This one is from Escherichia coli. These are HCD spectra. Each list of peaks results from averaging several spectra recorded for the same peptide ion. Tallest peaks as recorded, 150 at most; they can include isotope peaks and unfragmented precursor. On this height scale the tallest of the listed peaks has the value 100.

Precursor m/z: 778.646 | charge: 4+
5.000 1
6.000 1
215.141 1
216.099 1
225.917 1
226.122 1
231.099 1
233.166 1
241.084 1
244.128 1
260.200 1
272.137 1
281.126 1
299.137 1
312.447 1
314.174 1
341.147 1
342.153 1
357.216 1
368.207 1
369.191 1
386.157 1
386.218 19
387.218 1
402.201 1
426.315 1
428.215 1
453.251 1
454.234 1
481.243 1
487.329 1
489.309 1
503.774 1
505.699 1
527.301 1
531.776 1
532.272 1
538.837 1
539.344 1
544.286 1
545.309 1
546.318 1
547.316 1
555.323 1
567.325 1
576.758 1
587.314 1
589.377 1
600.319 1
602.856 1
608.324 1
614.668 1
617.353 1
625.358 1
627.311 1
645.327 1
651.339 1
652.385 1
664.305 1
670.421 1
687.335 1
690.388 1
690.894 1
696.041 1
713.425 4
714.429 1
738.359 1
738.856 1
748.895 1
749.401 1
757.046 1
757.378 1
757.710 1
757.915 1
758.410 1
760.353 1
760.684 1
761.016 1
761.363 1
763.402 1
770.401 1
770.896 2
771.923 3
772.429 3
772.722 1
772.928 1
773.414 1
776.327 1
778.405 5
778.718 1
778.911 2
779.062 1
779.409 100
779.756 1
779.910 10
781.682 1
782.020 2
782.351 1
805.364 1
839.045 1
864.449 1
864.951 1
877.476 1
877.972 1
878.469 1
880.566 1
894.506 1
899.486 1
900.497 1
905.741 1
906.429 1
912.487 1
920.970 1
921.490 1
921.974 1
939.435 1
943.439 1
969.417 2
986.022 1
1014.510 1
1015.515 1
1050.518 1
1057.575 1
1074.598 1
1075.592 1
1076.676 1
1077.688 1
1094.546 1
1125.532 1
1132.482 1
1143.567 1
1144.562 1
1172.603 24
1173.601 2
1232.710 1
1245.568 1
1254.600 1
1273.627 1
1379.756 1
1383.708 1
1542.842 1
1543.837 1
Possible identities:
1. ITEHPKKGDLIFYPNSQEDGEPENILK: confident
Modifications: none | Chemical formula: C139H215N35O46 | Calculated mass: 3110.5560 Da | Intensity explained: 14%
Fragment ions:
260.20,y2
487.33,y4
713.43,y6
357.22,y6^2
899.49,y8
1014.51,y9
1143.57,y10
215.14,b2
481.24,b4
503.77,b9^2
1232.71,b11
1379.76,b12
690.39,b12^2
1542.84,b13
771.92,b13^2
877.48,b15^2
920.97,b16^2
738.36,b19^3
757.38,b20^3
1125.53,y10-H2O
1254.60,y11-NH3
627.31,y11-H2O^2
763.40,b13-NH3^2
912.49,b16-NH3^2
453.25,a4
281.13,internal-PNS-H2O
299.14,internal-PNS
341.15,internal-PEN
454.23,internal-PENI
567.33,internal-PENIL
342.15,internal-PEN+i
690.89,b12^2+i
714.43,y6+i
757.71,b20^3+i
772.43,b13^2+i
772.93,b13^2+2i
877.97,b15^2+i
878.47,b15^2+2i
900.50,y8+i
1015.52,y9+i
1144.56,y10+i
1543.84,b13+i